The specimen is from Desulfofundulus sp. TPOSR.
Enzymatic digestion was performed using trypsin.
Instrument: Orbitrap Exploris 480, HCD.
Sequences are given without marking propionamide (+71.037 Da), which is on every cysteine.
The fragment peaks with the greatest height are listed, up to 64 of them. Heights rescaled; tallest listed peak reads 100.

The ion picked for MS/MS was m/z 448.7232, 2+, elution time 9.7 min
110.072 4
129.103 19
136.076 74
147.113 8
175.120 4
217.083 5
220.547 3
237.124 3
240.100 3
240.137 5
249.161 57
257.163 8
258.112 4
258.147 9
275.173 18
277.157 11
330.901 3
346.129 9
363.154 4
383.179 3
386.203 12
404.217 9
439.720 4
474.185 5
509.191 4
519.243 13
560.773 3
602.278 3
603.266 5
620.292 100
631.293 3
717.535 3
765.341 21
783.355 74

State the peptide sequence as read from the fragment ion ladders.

A neutral mass of 895.432 Da follows from the precursor at m/z 448.7232 with charge 2+.

From the C-terminus, the y series, with water plus one proton (19.018) as its origin:
y1 147.113: +128.095 = K
y2 275.173: +128.060 = Q
y3 404.217: +129.044 = E
y4 519.243: +115.026 = D
y5 620.292: +101.049 = T
y6 783.355: +163.063 = Y
From the end of the y ladder to the whole peptide (MH+): 113.08 = L/I

The peptide matched here is IYTDEQK; its mass is calculated as 895.429 Da. Note that the steps do not separate L from I.

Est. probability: 0.99
Ion assignments: y1-H2O (129.103), Y immonium (136.076), y1 (147.113), TD internal (217.083), EQ-H2O internal (240.100), a2 (249.161), y2-H2O (257.163), EQ internal (258.112), y2-NH3 (258.147), y2 (275.173), b2 (277.157), TDE internal (346.129), y6-H2O++ (383.179), y3-H2O (386.203), y3 (404.217), prec-H2O++ (439.720), TDEQ internal (474.185), YTDE internal (509.191), y4 (519.243), y5-H2O (602.278), y5-NH3 (603.266), y5 (620.292), y6-H2O (765.341), y6 (783.355)